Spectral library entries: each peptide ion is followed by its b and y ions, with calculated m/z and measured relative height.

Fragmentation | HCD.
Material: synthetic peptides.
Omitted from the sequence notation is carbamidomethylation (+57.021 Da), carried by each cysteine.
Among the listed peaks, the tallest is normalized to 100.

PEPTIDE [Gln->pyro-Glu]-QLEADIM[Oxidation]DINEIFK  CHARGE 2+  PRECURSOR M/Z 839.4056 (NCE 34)
1324.65 [4] <y11>
1271.55 [3] <b11>
1253.61 [20] <y10>
1138.58 [21] <y9>
1025.50 [63] <y8>
878.46 [55] <y7>
800.35 [5] <b7>
763.43 [26] <y6>
653.31 [14] <b6>
650.35 [44] <y5>
569.79 [6] <y9^2+>
540.23 [69] <b5>
536.31 [12] <y4>
513.25 [3] <y8^2+>
425.20 [37] <b4>
407.27 [24] <y3>
354.17 [100] <b3>
294.18 [70] <y2>
225.12 [58] <b2>
147.11 [34] <y1>

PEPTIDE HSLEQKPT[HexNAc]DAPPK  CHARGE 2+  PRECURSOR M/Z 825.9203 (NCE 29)
1239.59 [30] <b9>
1184.62 [7] <y9>
1056.56 [6] <y8>
928.46 [21] <y7>
757.39 [9] <y12^2+>
723.38 [36] <b6>
595.28 [23] <b5>
467.22 [23] <b4>
412.26 [97] <y4>
341.22 [100] <y3>
244.17 [9] <y2>
225.10 [52] <b2>

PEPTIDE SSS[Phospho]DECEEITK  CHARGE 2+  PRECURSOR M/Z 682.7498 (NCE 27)
1190.43 [23] <y9>
1023.43 [41] <y8>
1004.26 [8] <b8>
908.40 [37] <y7>
779.36 [100] <y6>
619.33 [31] <y5>
490.29 [31] <y4>
457.10 [8] <b4>
361.24 [31] <y3>
248.16 [75] <y2>
175.07 [30] <b2>
147.11 [30] <y1>